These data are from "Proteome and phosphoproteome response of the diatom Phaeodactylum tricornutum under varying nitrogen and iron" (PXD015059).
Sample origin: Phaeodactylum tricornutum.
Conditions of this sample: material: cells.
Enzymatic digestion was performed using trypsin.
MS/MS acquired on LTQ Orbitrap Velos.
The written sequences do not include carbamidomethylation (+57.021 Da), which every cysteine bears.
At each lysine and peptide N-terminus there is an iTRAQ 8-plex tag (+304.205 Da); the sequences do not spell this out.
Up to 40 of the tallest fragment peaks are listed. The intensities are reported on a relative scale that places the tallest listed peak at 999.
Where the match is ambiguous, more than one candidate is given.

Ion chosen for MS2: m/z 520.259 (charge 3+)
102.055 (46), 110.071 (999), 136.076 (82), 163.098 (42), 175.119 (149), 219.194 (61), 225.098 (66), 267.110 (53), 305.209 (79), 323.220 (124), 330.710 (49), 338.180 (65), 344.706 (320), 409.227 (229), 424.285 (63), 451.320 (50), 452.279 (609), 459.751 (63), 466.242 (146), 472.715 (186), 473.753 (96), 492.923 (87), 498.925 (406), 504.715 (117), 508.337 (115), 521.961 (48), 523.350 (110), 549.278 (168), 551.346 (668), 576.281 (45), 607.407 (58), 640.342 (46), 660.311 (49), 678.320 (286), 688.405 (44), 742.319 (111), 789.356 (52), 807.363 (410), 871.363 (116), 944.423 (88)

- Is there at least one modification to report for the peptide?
  Yes, modified as follows: oxidation on M6.

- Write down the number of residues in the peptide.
  Peptide length = 10 residues.

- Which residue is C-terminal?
  Arginine, R.

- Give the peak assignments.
  102.055 = immonium E; 110.071 = immonium H; 136.076 = immonium Y; 175.119 = y1; 267.110 = HE internal; 338.180 = y2; 344.706 = b3++; 409.227 = y3; 424.285 = a1; 452.279 = b1; 466.242 = y4; 472.715 = y8-CH4SO++; 473.753 = b5++; 498.925 = prec-CH4SO+++; 504.715 = y8++; 523.350 = a2; 549.278 = y5-CH4SO; 551.346 = b2; 678.320 = y6-CH4SO; 688.405 = b3; 742.319 = y6; 807.363 = y7-CH4SO; 871.363 = y7; 944.423 = y8-CH4SO

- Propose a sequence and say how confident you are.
  FVHEEM(+15.99)GAYR (secure, 99%)